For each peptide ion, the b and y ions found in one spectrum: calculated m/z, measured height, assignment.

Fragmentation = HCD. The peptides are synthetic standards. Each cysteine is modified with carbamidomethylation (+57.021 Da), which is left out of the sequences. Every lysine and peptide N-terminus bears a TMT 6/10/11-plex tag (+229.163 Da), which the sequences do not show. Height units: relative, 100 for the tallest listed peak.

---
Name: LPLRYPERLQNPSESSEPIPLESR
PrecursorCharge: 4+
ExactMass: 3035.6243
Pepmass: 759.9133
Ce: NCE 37
peaks:
  - [175.12, 13, "y1"]
  - [262.15, 37, "y2"]
  - [301.17, 20, "y5^2+"]
  - [343.25, 18, "b1"]
  - [355.25, 12, "b4^2+"]
  - [391.19, 8, "y3"]
  - [406.24, 1, "y7^2+"]
  - [418.92, 2, "b8^3+"]
  - [436.78, 2, "b5^2+"]
  - [499.30, 2, "b10^3+"]
  - [504.28, 10, "y4"]
  - [537.32, 4, "b11^3+"]
  - [549.83, 3, "b7^2+"]
  - [553.39, 3, "b3"]
  - [569.67, 2, "b12^3+"]
  - [598.68, 3, "b13^3+"]
  - [601.33, 100, "y5"]
  - [627.88, 1, "b8^2+"]
  - [641.69, 9, "b14^3+"]
  - [670.70, 6, "b15^3+"]
  - [699.71, 8, "b16^3+"]
  - [714.41, 8, "y6"]
  - [742.73, 24, "b17^3+"]
  - [748.45, 2, "b10^2+"]
  - [775.08, 10, "b18^3+"]
  - [805.47, 4, "b11^2+"]
  - [811.47, 43, "y7"]
  - [812.77, 2, "b19^3+"]
  - [897.51, 1, "b13^2+"]
  - [940.51, 4, "y8"]
  - [962.04, 3, "b14^2+"]
  - [1005.55, 2, "b15^2+"]
  - [1027.54, 5, "y9"]
  - [1049.07, 3, "b16^2+"]
  - [1083.05, 2, "y19^2+"]
  - [1113.59, 13, "b17^2+"]
  - [1114.57, 22, "y10"]
  - [1162.12, 1, "b18^2+"]
  - [1218.66, 1, "b19^2+"]
  - [1243.62, 1, "y11"]
  - [1427.70, 1, "y13"]

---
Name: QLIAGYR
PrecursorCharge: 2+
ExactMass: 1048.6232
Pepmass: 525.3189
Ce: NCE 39
peaks:
  - [175.12, 100, "y1"]
  - [338.18, 5, "y2"]
  - [358.23, 69, "b1"]
  - [395.20, 11, "y3"]
  - [466.24, 19, "y4"]
  - [471.31, 77, "b2"]
  - [579.32, 18, "y5"]
  - [584.40, 52, "b3"]
  - [655.43, 34, "b4"]
  - [692.41, 34, "y6"]
  - [712.46, 58, "b5"]

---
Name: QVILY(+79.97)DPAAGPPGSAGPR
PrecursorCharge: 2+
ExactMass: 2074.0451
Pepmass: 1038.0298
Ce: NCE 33
peaks:
  - [175.12, 2, "y1"]
  - [272.17, 4, "y2"]
  - [329.19, 7, "y3"]
  - [358.23, 39, "b1"]
  - [400.23, 4, "y4"]
  - [457.30, 46, "b2"]
  - [487.26, 2, "y5"]
  - [544.28, 1, "y6"]
  - [570.38, 36, "b3"]
  - [641.34, 3, "y7"]
  - [683.47, 20, "b4"]
  - [738.39, 17, "y8"]
  - [795.41, 17, "y9"]
  - [866.45, 10, "y10"]
  - [926.49, 9, "b5"]
  - [937.48, 2, "y11"]
  - [1034.54, 100, "y12"]
  - [1041.52, 56, "b6"]
  - [1149.56, 7, "y13"]
  - [1209.61, 5, "b8"]
  - [1280.65, 6, "b9"]
  - [1337.67, 5, "b10"]
  - [1392.59, 6, "y14"]
  - [1505.68, 8, "y15"]
  - [1618.76, 8, "y16"]
  - [1717.83, 4, "y17"]

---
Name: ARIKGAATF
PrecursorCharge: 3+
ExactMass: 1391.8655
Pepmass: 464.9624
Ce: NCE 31
peaks:
  - [166.09, 100, "y1"]
  - [229.16, 18, "b2^2+"]
  - [267.13, 59, "y2"]
  - [301.21, 2, "b1"]
  - [528.36, 30, "b6^2+"]
  - [546.84, 11, "y8^2+"]
  - [563.88, 55, "b7^2+"]
  - [614.40, 36, "b8^2+"]
  - [823.49, 5, "y6"]
  - [936.57, 7, "y7"]